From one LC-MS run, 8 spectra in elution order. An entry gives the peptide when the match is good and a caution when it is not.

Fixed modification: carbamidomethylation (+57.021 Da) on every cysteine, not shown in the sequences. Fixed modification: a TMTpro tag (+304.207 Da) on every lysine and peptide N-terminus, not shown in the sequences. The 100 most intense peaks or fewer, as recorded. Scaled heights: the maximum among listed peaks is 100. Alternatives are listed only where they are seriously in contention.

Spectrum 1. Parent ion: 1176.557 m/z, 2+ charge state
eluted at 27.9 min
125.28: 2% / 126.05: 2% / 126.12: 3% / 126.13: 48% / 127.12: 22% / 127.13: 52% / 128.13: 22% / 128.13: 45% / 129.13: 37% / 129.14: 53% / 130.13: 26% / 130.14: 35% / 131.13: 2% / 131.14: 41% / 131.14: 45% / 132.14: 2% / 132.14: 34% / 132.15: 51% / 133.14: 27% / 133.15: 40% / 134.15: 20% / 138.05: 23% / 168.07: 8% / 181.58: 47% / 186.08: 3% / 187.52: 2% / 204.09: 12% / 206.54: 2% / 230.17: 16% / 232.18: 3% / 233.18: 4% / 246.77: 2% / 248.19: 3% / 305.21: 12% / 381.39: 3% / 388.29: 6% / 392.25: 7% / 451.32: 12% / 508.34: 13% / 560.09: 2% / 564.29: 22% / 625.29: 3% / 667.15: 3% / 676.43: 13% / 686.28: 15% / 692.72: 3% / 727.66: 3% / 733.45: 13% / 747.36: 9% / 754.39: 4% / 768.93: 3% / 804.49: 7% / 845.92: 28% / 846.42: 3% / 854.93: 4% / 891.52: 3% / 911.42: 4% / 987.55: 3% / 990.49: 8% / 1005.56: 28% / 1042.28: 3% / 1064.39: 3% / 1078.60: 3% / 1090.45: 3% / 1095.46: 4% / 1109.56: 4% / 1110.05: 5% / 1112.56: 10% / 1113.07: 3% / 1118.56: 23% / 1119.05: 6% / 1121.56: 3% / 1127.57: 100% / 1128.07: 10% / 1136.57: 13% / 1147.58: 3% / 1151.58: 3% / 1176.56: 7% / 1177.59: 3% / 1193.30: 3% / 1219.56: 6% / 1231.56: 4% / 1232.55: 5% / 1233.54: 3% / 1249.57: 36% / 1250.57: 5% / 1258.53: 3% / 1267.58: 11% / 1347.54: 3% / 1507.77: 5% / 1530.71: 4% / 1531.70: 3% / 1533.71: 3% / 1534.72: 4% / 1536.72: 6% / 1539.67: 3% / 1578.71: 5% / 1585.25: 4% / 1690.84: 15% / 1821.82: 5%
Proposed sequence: SGDGGS(ph)SRSGDGGSAGPAGK, 0.90
PTMs: phosphorylation on S6; Explained intensity: 75%
Interpreted peaks:
| m/z | ion |
|---|---|
| 126.12 | reporter |
| 126.13 | reporter |
| 127.12 | reporter |
| 127.13 | reporter |
| 128.13 | reporter |
| 128.13 | reporter |
| 129.13 | reporter |
| 129.14 | reporter |
| 130.13 | reporter |
| 130.14 | reporter |
| 131.13 | reporter |
| 131.14 | reporter |
| 131.14 | reporter |
| 132.14 | reporter |
| 132.14 | reporter |
| 132.15 | reporter |
| 133.14 | reporter |
| 133.15 | reporter |
| 134.15 | reporter |
| 305.21 | whole tag |
| 392.25 | b1 |
| 451.32 | y1 |
| 508.34 | y2 |
| 564.29 | b3 |
| 625.29 | b11-H3PO4 2+ |
| 676.43 | y4 |
| 733.45 | y5 |
| 747.36 | b6-H3PO4 |
| 754.39 | y14 2+ |
| 804.49 | y6 |
| 845.92 | y17-H3PO4 2+ |
| 846.42 | y17-H3PO4 2+ isotope |
| 891.52 | y7 |
| 987.55 | y9-H2O |
| 990.49 | b8-H3PO4 |
| 1005.56 | y9 |
| 1127.57 | parent-H3PO4 2+ |
| 1128.07 | parent-H3PO4 2+ isotope |
| 1176.56 | parent 2+ |
| 1249.57 | b11-H3PO4 |
| 1250.57 | b11-H3PO4 isotope |
| 1347.54 | b11 |
| 1507.77 | y14 |
| 1578.71 | b16-H3PO4 |
| 1690.84 | y17-H3PO4 |

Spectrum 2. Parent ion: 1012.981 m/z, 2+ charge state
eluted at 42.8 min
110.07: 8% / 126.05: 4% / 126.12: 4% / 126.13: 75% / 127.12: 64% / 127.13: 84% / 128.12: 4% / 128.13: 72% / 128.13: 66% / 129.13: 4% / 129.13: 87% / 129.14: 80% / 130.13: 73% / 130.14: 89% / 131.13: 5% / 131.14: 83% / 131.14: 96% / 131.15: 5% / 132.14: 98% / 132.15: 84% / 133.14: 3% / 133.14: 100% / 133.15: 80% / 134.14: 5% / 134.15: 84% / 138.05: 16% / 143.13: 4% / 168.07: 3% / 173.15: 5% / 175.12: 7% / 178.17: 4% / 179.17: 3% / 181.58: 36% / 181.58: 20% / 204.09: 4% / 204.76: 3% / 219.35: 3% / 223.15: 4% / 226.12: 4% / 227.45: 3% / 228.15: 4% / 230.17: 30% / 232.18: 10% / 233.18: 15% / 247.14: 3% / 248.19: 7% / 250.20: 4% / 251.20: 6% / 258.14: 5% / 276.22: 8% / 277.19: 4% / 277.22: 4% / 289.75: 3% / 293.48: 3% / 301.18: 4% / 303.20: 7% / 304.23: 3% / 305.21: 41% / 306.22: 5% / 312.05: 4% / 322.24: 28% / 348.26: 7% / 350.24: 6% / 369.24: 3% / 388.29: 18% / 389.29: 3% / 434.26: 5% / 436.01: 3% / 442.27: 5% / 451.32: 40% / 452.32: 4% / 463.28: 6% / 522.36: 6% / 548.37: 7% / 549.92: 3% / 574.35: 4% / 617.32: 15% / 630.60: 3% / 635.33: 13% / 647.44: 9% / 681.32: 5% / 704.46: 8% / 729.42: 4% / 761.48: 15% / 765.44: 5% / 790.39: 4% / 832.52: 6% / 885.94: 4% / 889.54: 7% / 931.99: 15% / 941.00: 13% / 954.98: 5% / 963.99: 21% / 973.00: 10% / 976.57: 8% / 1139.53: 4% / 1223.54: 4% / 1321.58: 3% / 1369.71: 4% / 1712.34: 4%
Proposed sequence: M(ox)NDS(ph)NSSGAGGPVK, 0.75; M(ox)NDSNS(ph)SGAGGPVK, 0.20
These differ only in where the modification sits.
Interpreted peaks, taking the likeliest candidate:
| m/z | ion |
|---|---|
| 126.12 | reporter |
| 126.13 | reporter |
| 127.12 | reporter |
| 127.13 | reporter |
| 128.12 | reporter |
| 128.13 | reporter |
| 128.13 | reporter |
| 129.13 | reporter |
| 129.13 | reporter |
| 129.14 | reporter |
| 130.13 | reporter |
| 130.14 | reporter |
| 131.13 | reporter |
| 131.14 | reporter |
| 131.14 | reporter |
| 131.15 | reporter |
| 132.14 | reporter |
| 132.15 | reporter |
| 133.14 | reporter |
| 133.14 | reporter |
| 133.15 | reporter |
| 134.14 | reporter |
| 134.15 | reporter |
| 305.21 | whole tag |
| 306.22 | whole tag isotope |
| 451.32 | y1 |
| 452.32 | y1 isotope |
| 617.32 | b3-CH4SO |
| 647.44 | y3 |
| 681.32 | b3 |
| 704.46 | y4 |
| 761.48 | y5 |
| 832.52 | y6 |
| 889.54 | y7 |
| 963.99 | parent-H3PO4 2+ |
| 976.57 | y8 |

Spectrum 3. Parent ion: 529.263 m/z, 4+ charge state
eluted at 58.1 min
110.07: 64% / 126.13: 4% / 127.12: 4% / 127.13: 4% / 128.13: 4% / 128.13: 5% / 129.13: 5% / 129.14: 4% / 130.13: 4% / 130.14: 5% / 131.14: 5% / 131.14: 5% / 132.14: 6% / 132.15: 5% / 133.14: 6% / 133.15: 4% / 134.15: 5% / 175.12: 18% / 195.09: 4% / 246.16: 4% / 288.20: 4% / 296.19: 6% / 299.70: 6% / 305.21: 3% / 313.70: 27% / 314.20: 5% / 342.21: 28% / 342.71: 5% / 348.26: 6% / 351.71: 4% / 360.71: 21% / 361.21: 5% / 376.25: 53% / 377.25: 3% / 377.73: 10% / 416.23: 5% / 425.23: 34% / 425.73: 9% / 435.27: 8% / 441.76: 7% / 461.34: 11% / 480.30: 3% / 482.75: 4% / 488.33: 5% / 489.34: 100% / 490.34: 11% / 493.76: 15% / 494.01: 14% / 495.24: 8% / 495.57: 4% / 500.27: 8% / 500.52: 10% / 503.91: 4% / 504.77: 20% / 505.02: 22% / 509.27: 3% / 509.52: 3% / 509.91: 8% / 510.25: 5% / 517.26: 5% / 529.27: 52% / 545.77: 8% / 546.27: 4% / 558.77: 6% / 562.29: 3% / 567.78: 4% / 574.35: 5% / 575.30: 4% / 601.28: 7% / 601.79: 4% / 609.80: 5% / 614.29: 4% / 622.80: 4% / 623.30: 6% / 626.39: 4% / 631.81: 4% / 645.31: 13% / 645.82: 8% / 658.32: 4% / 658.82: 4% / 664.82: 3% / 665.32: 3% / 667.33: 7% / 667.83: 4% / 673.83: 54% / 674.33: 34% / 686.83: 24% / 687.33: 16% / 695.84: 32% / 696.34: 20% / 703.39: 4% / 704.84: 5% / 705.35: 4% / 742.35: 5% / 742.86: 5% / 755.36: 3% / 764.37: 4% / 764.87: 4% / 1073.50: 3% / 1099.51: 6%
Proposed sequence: ALHGAQTS(ph)DEERFLR, 0.85; ALHGAQT(ph)SDEERFLR, 0.15
These differ only in where the modification sits.
PTMs: phosphorylation on S8; Explained intensity: 63%
Interpreted peaks, taking the likeliest candidate:
| m/z | ion |
|---|---|
| 110.07 | Imm-H |
| 126.13 | reporter |
| 127.12 | reporter |
| 127.13 | reporter |
| 128.13 | reporter |
| 128.13 | reporter |
| 129.13 | reporter |
| 129.14 | reporter |
| 130.13 | reporter |
| 130.14 | reporter |
| 131.14 | reporter |
| 131.14 | reporter |
| 132.14 | reporter |
| 132.15 | reporter |
| 133.14 | reporter |
| 133.15 | reporter |
| 134.15 | reporter |
| 175.12 | y1 |
| 195.09 | HG internal |
| 288.20 | y2 |
| 296.19 | y4 2+ |
| 305.21 | whole tag |
| 313.70 | b3 2+ |
| 314.20 | b3 2+ isotope |
| 342.21 | b4 2+ |
| 342.71 | b4 2+ isotope |
| 348.26 | a1 |
| 351.71 | y5-H2O 2+ |
| 360.71 | y5 2+ |
| 361.21 | y5 2+ isotope |
| 376.25 | b1 |
| 377.25 | b1 isotope |
| 377.73 | b5 2+ |
| 416.23 | y6-H2O 2+ |
| 425.23 | y6 2+ |
| 425.73 | y6 2+ isotope |
| 435.27 | y3 |
| 441.76 | b6 2+ |
| 461.34 | a2 |
| 482.75 | y7 2+ |
| 489.34 | b2 |
| 490.34 | b2 isotope |
| 504.77 | parent-H3PO4 4+ |
| 505.02 | parent-H3PO4 4+ isotope |
| 517.26 | y8-H3PO4 2+ |
| 567.78 | y9-H3PO4 2+ |
| 574.35 | y4-NH3 |
| 626.39 | b3 |
| 631.81 | y10-H3PO4 2+ |
| 667.33 | y11-H3PO4 2+ |
| 667.83 | y11-H3PO4 2+ isotope |
| 695.84 | y12-H3PO4 2+ |
| 696.34 | y12-H3PO4 2+ isotope |
| 703.39 | y5-NH3 |
| 705.35 | parent 3+ |
| 764.37 | y13-H3PO4 2+ |
| 764.87 | y13-H3PO4 2+ isotope |

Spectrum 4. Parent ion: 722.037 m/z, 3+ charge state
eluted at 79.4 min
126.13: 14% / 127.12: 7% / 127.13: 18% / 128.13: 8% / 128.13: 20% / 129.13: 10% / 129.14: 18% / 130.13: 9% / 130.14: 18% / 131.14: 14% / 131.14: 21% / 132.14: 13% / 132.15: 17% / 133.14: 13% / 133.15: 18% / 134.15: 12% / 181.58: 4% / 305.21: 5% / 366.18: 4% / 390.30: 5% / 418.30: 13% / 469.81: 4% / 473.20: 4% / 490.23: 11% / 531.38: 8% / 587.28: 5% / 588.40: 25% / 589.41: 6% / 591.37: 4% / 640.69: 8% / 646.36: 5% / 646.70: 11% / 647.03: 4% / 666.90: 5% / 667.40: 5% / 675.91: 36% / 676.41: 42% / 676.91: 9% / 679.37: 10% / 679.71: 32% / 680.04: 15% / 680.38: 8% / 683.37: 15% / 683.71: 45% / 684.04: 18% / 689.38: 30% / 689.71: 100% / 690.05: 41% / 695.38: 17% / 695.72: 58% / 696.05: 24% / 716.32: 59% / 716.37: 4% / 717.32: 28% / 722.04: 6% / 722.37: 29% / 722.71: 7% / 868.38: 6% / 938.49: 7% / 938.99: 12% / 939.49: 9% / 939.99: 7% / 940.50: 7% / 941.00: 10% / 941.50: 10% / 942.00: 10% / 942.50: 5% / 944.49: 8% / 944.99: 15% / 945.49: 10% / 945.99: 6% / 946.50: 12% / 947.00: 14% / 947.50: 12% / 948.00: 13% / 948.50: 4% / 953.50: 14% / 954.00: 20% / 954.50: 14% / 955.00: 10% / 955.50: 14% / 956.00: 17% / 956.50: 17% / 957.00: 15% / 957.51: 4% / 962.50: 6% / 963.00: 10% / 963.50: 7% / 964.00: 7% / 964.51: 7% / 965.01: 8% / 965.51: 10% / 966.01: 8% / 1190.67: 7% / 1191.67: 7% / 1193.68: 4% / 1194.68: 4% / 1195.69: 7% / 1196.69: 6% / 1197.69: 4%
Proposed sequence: LLGPPRELST(ph)PERGEE, 0.98
PTMs: phosphorylation on T10; Explained intensity: 37%
Interpreted peaks:
| m/z | ion |
|---|---|
| 126.13 | reporter |
| 127.12 | reporter |
| 127.13 | reporter |
| 128.13 | reporter |
| 128.13 | reporter |
| 129.13 | reporter |
| 129.14 | reporter |
| 130.13 | reporter |
| 130.14 | reporter |
| 131.14 | reporter |
| 131.14 | reporter |
| 132.14 | reporter |
| 132.15 | reporter |
| 133.14 | reporter |
| 133.15 | reporter |
| 134.15 | reporter |
| 305.21 | whole tag |
| 390.30 | a1 |
| 418.30 | b1 |
| 469.81 | b6 2+ |
| 473.20 | y4-NH3 |
| 490.23 | y4 |
| 531.38 | b2 |
| 588.40 | b3 |
| 589.41 | b3 isotope |
| 675.91 | b10-H3PO4 2+ |
| 676.41 | b10-H3PO4 2+ isotope |
| 676.91 | b10-H3PO4 2+ 2nd isotope |
| 689.38 | parent-H3PO4 3+ |
| 716.32 | y6 |
| 716.37 | parent-NH3 3+ |
| 717.32 | y6 isotope |
| 722.04 | parent 3+ |

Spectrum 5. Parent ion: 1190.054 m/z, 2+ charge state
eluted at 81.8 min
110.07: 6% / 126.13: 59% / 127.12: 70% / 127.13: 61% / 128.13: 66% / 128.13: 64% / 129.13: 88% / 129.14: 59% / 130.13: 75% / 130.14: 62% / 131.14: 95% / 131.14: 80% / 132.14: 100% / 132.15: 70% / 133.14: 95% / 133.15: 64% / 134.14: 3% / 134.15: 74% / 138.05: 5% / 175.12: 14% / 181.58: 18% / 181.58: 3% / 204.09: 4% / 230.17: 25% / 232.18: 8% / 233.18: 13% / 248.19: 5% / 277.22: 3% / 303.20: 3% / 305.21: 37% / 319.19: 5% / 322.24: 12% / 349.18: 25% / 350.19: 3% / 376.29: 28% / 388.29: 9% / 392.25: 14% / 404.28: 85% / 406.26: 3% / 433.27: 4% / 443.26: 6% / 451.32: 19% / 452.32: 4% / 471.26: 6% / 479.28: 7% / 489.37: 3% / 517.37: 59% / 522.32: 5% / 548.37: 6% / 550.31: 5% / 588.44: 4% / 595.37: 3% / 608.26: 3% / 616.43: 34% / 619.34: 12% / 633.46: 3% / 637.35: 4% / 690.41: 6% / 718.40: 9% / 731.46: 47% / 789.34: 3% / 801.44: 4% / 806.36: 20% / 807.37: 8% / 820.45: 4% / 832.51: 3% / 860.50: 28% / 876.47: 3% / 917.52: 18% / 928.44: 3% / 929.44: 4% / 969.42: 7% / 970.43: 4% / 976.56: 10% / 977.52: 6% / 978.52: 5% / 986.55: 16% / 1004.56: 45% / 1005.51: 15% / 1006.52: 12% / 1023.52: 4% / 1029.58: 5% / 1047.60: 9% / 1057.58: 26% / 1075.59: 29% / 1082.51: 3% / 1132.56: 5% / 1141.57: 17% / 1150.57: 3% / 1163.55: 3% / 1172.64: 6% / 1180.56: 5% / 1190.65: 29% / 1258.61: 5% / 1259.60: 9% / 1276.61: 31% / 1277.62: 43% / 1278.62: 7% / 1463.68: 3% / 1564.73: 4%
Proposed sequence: SSASVT(ph)GEPPLYPTGSDSSR, 0.85; SSAS(ph)VTGEPPLYPTGSDSSR, 0.15
These differ only in where the modification sits.
PTMs: phosphorylation on T6; Explained intensity: 67%
Interpreted peaks, taking the likeliest candidate:
| m/z | ion |
|---|---|
| 126.13 | reporter |
| 127.12 | reporter |
| 127.13 | reporter |
| 128.13 | reporter |
| 128.13 | reporter |
| 129.13 | reporter |
| 129.14 | reporter |
| 130.13 | reporter |
| 130.14 | reporter |
| 131.14 | reporter |
| 131.14 | reporter |
| 132.14 | reporter |
| 132.15 | reporter |
| 133.14 | reporter |
| 133.15 | reporter |
| 134.14 | reporter |
| 134.15 | reporter |
| 175.12 | y1 |
| 305.21 | whole tag |
| 349.18 | y3 |
| 350.19 | y3 isotope |
| 392.25 | b1 |
| 479.28 | b2 |
| 522.32 | a3 |
| 550.31 | b3 |
| 608.26 | y6 |
| 619.34 | b4-H2O |
| 637.35 | b4 |
| 718.40 | b5-H2O |
| 789.34 | y8-NH3 |
| 806.36 | y8 |
| 807.37 | y8 isotope |
| 876.47 | b7-H3PO4 |
| 969.42 | y9 |
| 970.43 | y9 isotope |
| 1005.51 | b8-H3PO4 |
| 1006.52 | b8-H3PO4 isotope |
| 1082.51 | y10 |
| 1258.61 | y12-H2O |
| 1259.60 | y12-NH3 |
| 1276.61 | y12 |
| 1277.62 | y12 isotope |
| 1278.62 | y12 2nd isotope |

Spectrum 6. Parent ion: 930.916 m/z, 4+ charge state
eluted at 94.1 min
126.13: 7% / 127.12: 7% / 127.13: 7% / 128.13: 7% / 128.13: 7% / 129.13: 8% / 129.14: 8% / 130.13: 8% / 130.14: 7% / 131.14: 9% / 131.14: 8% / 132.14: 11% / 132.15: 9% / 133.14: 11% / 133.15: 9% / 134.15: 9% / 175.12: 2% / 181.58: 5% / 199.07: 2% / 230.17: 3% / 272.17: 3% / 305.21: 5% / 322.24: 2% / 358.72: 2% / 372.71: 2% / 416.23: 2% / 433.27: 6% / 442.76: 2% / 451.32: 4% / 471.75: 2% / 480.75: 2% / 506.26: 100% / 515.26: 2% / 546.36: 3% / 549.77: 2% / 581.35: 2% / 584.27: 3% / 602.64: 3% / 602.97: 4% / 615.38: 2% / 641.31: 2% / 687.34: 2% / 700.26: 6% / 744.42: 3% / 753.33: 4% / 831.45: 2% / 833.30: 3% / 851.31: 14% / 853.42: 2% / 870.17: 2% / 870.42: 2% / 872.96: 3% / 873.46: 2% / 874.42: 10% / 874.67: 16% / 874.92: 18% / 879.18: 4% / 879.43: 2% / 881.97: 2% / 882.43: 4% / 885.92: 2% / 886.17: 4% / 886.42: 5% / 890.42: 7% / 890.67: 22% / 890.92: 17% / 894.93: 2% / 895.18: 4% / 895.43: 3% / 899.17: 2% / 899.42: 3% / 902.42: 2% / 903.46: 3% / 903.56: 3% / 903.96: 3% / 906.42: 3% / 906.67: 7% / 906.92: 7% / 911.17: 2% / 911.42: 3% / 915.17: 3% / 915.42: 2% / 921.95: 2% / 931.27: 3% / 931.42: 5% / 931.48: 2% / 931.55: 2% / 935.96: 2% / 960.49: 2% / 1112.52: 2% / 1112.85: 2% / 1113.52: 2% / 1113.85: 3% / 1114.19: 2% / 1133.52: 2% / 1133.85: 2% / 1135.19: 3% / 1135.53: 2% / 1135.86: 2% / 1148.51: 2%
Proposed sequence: QLS(ph)ESESSLEM(ox)DDERYFNEM(ox)SAQGLRPR, 0.85
PTMs: phosphorylation on S3, oxidation on M11 and oxidation on M20; Explained intensity: 34%
Interpreted peaks:
| m/z | ion |
|---|---|
| 126.13 | reporter |
| 127.12 | reporter |
| 127.13 | reporter |
| 128.13 | reporter |
| 128.13 | reporter |
| 129.13 | reporter |
| 129.14 | reporter |
| 130.13 | reporter |
| 130.14 | reporter |
| 131.14 | reporter |
| 131.14 | reporter |
| 132.14 | reporter |
| 132.15 | reporter |
| 133.14 | reporter |
| 133.15 | reporter |
| 134.15 | reporter |
| 175.12 | y1 |
| 272.17 | y2 |
| 305.21 | whole tag |
| 433.27 | b1 |
| 442.76 | y8 2+ |
| 546.36 | b2 |
| 581.35 | y5-NH3 |
| 615.38 | b3-H3PO4 |
| 744.42 | b4-H3PO4 |
| 831.45 | b5-H3PO4 |
| 906.42 | parent-H3PO4 4+ |
| 906.67 | parent-H3PO4 4+ isotope |
| 906.92 | parent-H3PO4 4+ 2nd isotope |
| 911.42 | b5-H2O |
| 960.49 | b6-H3PO4 |

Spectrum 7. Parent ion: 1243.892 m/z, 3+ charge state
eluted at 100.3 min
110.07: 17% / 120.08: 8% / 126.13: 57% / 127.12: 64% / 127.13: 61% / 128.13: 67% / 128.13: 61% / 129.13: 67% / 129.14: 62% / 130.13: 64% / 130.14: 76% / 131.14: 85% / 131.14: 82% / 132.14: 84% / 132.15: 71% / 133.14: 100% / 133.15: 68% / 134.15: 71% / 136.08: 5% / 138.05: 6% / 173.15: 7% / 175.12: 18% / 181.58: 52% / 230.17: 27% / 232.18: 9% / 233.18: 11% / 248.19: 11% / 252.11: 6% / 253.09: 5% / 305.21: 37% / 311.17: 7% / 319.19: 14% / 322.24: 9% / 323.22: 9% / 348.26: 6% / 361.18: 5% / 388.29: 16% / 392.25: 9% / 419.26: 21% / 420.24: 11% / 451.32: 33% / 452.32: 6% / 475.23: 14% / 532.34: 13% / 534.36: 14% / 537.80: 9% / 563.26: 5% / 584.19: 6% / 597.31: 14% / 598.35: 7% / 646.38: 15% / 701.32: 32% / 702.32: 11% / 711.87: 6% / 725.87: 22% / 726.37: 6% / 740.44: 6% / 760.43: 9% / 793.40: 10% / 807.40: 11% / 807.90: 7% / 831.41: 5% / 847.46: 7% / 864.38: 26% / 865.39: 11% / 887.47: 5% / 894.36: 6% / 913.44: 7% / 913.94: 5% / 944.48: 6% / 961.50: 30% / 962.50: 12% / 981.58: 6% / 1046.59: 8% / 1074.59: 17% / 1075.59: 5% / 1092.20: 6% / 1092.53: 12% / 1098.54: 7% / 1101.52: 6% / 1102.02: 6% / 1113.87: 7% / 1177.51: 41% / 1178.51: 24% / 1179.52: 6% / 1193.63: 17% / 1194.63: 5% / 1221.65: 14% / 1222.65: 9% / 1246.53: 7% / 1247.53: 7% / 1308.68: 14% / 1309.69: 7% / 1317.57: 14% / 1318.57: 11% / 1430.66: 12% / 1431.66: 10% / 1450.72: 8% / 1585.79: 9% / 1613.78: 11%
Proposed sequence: NLNNSNLFSPVNHDSEDLAS(ph)PSEYPENGER, 0.98
PTMs: phosphorylation on S20; Explained intensity: 78%
Interpreted peaks:
| m/z | ion |
|---|---|
| 110.07 | Imm-H |
| 120.08 | Imm-F |
| 126.13 | reporter |
| 127.12 | reporter |
| 127.13 | reporter |
| 128.13 | reporter |
| 128.13 | reporter |
| 129.13 | reporter |
| 129.14 | reporter |
| 130.13 | reporter |
| 130.14 | reporter |
| 131.14 | reporter |
| 131.14 | reporter |
| 132.14 | reporter |
| 132.15 | reporter |
| 133.14 | reporter |
| 133.15 | reporter |
| 134.15 | reporter |
| 136.08 | Imm-Y |
| 175.12 | y1 |
| 305.21 | whole tag |
| 311.17 | PVN internal |
| 361.18 | y3 |
| 419.26 | b1 |
| 475.23 | y4 |
| 532.34 | b2 |
| 563.26 | PVNHD internal |
| 646.38 | b3 |
| 701.32 | y6 |
| 702.32 | y6 isotope |
| 760.43 | b4 |
| 847.46 | b5 |
| 864.38 | y7 |
| 865.39 | y7 isotope |
| 944.48 | b6-NH3 |
| 961.50 | b6 |
| 962.50 | b6 isotope |
| 1046.59 | a7 |
| 1074.59 | b7 |
| 1075.59 | b7 isotope |
| 1101.52 | b17 2+ |
| 1102.02 | b17 2+ isotope |
| 1177.51 | y10 |
| 1178.51 | y10 isotope |
| 1179.52 | y10 2nd isotope |
| 1221.65 | b8 |
| 1222.65 | b8 isotope |
| 1246.53 | y11-H3PO4 |
| 1247.53 | y11-H3PO4 isotope |
| 1308.68 | b9 |
| 1309.69 | b9 isotope |
| 1317.57 | y12-H3PO4 |
| 1318.57 | y12-H3PO4 isotope |
| 1430.66 | y13-H3PO4 |
| 1431.66 | y13-H3PO4 isotope |

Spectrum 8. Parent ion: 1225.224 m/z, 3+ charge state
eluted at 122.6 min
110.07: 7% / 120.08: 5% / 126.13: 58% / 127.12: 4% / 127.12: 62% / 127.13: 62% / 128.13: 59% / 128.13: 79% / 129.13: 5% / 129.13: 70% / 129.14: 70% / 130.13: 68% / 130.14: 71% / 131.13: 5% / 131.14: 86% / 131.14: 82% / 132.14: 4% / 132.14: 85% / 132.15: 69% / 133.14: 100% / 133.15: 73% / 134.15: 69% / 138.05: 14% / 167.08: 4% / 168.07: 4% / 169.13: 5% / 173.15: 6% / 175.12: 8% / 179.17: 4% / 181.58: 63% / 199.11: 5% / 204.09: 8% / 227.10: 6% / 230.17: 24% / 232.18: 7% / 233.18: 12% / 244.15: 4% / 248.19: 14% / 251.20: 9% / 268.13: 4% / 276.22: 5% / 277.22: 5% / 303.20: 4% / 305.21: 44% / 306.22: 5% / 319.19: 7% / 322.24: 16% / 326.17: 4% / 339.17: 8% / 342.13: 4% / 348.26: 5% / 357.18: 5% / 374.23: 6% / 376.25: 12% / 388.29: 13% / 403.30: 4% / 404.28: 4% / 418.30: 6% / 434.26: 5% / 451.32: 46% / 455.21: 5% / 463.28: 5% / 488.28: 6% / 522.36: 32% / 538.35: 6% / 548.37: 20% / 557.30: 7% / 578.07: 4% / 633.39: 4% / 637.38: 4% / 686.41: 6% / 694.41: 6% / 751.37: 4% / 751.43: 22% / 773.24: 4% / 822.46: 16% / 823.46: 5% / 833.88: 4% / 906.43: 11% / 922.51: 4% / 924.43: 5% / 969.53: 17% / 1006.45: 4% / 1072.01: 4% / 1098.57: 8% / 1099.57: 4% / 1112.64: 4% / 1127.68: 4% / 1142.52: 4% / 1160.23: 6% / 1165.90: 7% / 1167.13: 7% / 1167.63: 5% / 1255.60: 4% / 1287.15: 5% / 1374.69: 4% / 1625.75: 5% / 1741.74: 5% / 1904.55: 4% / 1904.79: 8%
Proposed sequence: S(ph)NSFSDEREFSAPST(ph)PTGTLEFAGGDAK, 0.25; S(ph)NSFSDEREFSAPS(ph)TPTGTLEFAGGDAK, 0.15; SNS(ph)FSDEREFSAPST(ph)PTGTLEFAGGDAK, 0.05; SNSFS(ph)DEREFSAPST(ph)PTGTLEFAGGDAK, 0.05
These differ only in where the modification sits.
Interpreted peaks, taking the likeliest candidate:
| m/z | ion |
|---|---|
| 120.08 | Imm-F |
| 126.13 | reporter |
| 127.12 | reporter |
| 127.12 | reporter |
| 127.13 | reporter |
| 128.13 | reporter |
| 128.13 | reporter |
| 129.13 | reporter |
| 129.13 | reporter |
| 129.14 | reporter |
| 130.13 | reporter |
| 130.14 | reporter |
| 131.13 | reporter |
| 131.14 | reporter |
| 131.14 | reporter |
| 132.14 | reporter |
| 132.14 | reporter |
| 132.15 | reporter |
| 133.14 | reporter |
| 133.15 | reporter |
| 134.15 | reporter |
| 305.21 | whole tag |
| 306.22 | whole tag isotope |
| 319.19 | y3 2+ |
| 357.18 | PTGT internal |
| 451.32 | y1 |
| 488.28 | b2-H3PO4 |
| 522.36 | y2 |
| 637.38 | y3 |
| 694.41 | y4 |
| 751.43 | y5 |
| 822.46 | y6 |
| 823.46 | y6 isotope |
| 924.43 | b6-H3PO4 |
| 969.53 | y7 |
| 1098.57 | y8 |
| 1099.57 | y8 isotope |
| 1741.74 | b12 |

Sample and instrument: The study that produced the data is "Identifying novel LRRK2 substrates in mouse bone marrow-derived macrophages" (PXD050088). Origin (species): Mus musculus. Conditions of this sample: material: bone marrow-derived macrophages. Protein cleavage by trypsin. Fragmentation: HCD; instrument: Orbitrap Eclipse.